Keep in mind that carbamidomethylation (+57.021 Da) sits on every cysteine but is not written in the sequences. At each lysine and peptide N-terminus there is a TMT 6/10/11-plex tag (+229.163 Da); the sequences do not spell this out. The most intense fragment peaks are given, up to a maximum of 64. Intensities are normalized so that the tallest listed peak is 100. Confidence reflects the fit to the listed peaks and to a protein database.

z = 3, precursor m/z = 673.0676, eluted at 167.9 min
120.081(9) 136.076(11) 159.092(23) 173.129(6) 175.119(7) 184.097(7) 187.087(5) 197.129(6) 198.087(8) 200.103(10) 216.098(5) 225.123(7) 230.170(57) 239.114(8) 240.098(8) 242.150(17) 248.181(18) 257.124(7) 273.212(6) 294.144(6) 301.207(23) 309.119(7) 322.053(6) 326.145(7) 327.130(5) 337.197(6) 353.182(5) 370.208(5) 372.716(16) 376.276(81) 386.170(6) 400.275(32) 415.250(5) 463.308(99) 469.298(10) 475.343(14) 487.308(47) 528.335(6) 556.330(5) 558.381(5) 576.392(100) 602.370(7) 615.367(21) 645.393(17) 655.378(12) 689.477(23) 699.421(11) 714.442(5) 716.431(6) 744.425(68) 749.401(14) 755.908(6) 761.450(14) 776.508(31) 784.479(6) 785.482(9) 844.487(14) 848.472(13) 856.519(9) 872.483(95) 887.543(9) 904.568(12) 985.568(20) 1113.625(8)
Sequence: AVSWAQLQQSILSK
Chance of being right: 99%
Error: +1.8 ppm | Intensity explained: 72% | Neutral mass: 2016.181 Da | Residues the ladder does not order: W4-A5
Explained peaks:
* 159.09 = immonium W
* 198.09 = int(QS-H2O)
* 200.10 = int(AQ)
* 216.10 = int(QS)
* 230.17 = intact tag
* 242.15 = int(QL)
* 257.12 = int(QQ)
* 273.21 = a1
* 301.21 = b1
* 370.21 = int(QLQ)
* 376.28 = y1
* 400.28 = b2
* 463.31 = y2
* 469.30 = b3-H2O
* 487.31 = b3
* 558.38 = y3-H2O
* 576.39 = y3
* 655.38 = b4-H2O
* 689.48 = y4
* 716.43 = a5
* 744.43 = b5
* 776.51 = y5
* 844.49 = a6
* 872.48 = b6
* 887.54 = y6-NH3
* 904.57 = y6
* 985.57 = b7
* 1113.63 = b8

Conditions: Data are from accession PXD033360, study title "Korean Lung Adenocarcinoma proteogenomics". The biological source of the sample is Homo sapiens. Sample details: material: lung tissue; clinical group: never-smoker lung adenocarcinoma without EGFR or ALK alteration; extract: tryptic peptides, high-pH reversed-phase fraction, global proteome; fraction: 3. The enzyme used for digestion was trypsin. Setup: Q Exactive, HCD.